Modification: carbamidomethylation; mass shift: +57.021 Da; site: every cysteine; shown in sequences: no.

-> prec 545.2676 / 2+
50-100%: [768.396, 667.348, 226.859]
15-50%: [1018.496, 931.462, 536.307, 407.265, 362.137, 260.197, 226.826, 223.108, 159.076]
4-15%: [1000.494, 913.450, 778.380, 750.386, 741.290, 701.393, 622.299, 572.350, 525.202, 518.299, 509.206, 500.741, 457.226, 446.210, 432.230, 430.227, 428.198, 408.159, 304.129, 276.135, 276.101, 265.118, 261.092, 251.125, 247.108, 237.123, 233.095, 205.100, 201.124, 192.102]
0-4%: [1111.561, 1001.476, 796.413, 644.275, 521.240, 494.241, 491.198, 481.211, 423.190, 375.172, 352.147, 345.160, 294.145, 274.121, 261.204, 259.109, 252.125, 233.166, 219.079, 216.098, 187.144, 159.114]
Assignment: ASYTMEFLK
Reliability: very strong, 99%
Could also be: none
Share of listed intensity explained: 64%
Backbone bonds with an ion: 7 of 8
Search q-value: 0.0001
Neutral mass: 1088.521 Da
Identified fragments:
m/z 159.08: b2
m/z 205.10: internal TM-CO
m/z 233.10: internal TM
m/z 237.12: internal YT-CO
m/z 247.11: internal YT-H2O
m/z 260.20: y2
m/z 261.09: internal ME
m/z 265.12: internal YT
m/z 294.15: a3
m/z 304.13: b3-H2O
m/z 362.14: internal TME
m/z 407.27: y3
m/z 408.16: internal MEF
m/z 423.19: b4
m/z 457.23: y7-H2O 2+
m/z 500.74: y8-H2O 2+
m/z 509.21: internal TMEF
m/z 518.30: y4-H2O
m/z 521.24: internal MEFL
m/z 525.20: internal YTME
m/z 536.31: y4
m/z 667.35: y5
m/z 750.39: y6-H2O
m/z 768.40: y6
m/z 913.45: y7-H2O
m/z 931.46: y7
m/z 1000.49: y8-H2O
m/z 1001.48: y8-NH3
m/z 1018.50: y8

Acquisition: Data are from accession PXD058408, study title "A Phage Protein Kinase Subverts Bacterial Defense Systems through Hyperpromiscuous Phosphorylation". Organism(s): Escherichia coli. Sample details: material: cells. The proteins were cleaved with trypsin. Acquired with HCD fragmentation.